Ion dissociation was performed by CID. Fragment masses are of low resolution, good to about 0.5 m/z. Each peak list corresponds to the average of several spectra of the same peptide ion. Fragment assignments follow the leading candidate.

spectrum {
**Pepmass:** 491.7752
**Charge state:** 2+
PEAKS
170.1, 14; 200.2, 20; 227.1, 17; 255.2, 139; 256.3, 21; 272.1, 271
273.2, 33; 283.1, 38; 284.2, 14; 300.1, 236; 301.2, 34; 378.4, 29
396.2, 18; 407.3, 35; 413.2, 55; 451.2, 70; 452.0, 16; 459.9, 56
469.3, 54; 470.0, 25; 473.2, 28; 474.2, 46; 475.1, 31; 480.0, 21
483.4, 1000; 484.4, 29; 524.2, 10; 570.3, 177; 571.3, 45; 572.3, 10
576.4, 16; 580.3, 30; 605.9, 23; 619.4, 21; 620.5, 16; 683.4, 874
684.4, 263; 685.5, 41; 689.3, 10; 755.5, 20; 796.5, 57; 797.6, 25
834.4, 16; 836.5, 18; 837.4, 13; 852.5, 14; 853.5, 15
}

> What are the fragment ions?
272.1 is a2; 300.1 is b2; 407.3 is y3; 413.2 is b3; 570.3 is y4; 571.3 is y4+i; 683.4 is y5; 684.4 is y5+i; 796.5 is y6; 797.6 is y6+i

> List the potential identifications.
WLLYLM(ox)K
ID confidence: confident, 99%

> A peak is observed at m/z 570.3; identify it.
Peak m/z 570.3 -> y4: the last 4 residues (YLMK), charge 1+.

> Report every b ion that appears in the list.
b2 and b3.

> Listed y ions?
y3, y4, y5 and y6.